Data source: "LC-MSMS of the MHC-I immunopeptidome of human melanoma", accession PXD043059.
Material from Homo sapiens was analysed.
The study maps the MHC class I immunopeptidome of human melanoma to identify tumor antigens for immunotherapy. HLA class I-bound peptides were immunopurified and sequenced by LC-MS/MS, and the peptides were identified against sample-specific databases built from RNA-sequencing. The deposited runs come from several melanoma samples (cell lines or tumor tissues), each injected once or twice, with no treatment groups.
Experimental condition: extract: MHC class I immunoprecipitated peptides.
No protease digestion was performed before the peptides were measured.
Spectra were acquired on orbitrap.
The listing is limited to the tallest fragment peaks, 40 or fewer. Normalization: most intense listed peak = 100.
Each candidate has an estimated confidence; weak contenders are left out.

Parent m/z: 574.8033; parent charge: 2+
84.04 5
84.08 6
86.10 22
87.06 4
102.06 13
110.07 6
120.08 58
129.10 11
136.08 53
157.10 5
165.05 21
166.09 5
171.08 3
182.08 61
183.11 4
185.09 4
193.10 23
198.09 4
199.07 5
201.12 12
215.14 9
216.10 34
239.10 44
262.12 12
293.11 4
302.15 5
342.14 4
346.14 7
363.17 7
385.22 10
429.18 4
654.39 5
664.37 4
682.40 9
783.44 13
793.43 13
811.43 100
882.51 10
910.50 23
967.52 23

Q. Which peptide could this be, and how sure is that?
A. EVRPSLEVGY, probability 99%

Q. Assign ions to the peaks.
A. y1 +Y 182.08 | y2 +G 239.10 | b3 +EVR 385.22 | b6 +PSL 682.40 | b7 +E 811.43 | b8 +V 910.50 | b9 +G 967.52 | b6-H2O 664.37 | b7-H2O 793.43 | a1 102.06 | a2 201.12 | a7 783.44 | a8 882.51 | int. VG-CO 129.10 | int. VG 157.10 | int. PS 185.09 | imm(L/I) 86.10 | imm(Y) 136.08

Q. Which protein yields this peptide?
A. Little elongation complex subunit 1 (ICE1, Q9Y2F5), residues 1142 to 1151.

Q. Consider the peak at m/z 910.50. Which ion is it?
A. m/z 910.50 is assigned as b8, that is, the first 8 residues (EVRPSLEV), charge 1+.